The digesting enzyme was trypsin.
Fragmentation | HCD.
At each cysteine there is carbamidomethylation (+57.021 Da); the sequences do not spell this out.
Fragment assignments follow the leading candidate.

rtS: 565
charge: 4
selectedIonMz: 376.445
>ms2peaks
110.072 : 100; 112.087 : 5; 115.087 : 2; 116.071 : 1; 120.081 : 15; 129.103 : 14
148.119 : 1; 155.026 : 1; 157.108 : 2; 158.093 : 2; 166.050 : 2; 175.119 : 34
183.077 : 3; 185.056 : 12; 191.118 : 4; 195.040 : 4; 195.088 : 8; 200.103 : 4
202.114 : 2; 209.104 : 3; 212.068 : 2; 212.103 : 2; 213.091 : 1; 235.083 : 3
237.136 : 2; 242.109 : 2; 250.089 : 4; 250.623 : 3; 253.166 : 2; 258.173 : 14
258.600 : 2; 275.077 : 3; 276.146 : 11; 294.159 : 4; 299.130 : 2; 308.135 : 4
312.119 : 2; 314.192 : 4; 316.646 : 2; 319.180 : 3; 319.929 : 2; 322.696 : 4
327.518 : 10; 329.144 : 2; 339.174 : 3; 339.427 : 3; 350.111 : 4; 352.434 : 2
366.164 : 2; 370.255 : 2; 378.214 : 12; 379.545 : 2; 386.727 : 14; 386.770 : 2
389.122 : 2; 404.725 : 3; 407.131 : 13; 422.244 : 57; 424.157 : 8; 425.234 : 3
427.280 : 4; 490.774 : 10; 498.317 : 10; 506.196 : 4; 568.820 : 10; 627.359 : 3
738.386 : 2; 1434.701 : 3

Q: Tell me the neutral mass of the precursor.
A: 1501.751 Da; that is (m/z − 1.00728) times 4.

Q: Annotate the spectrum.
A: 175.12 is y1+ +R, 258.17 is y4++ +ALR, 322.70 is y5++ +E, 386.73 is y6++ +Q, 422.24 is y7++ +A, 490.77 is y8++ +H, 327.52 is y8+++, 568.82 is y10++ +GV, 379.55 is y10+++, 425.23 is y11+++ +H, 319.18 is y11++++, 424.16 is b4+, 366.16 is b7++ +VHA, 157.11 is y1-H2O+, 158.09 is y1-NH3+, 314.19 is y2-NH3+, 427.28 is y3-NH3+, 498.32 is y4-NH3+, 627.36 is y5-NH3+, 378.21 is y6-NH3++, 212.07 is b2-H2O+, 350.11 is b3-NH3+, 407.13 is b4-NH3+, 506.20 is b5-NH3+, 195.09 is internal HG, 200.10 is internal AQ, 209.10 is internal HA, 237.14 is internal VH, 294.16 is internal HGV, 329.14 is internal AQE, 110.07 is immonium H, 112.09 is immonium R-NH3

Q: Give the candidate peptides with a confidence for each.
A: DNHGVHAQEALRR
Confidence: very high
Could also be: none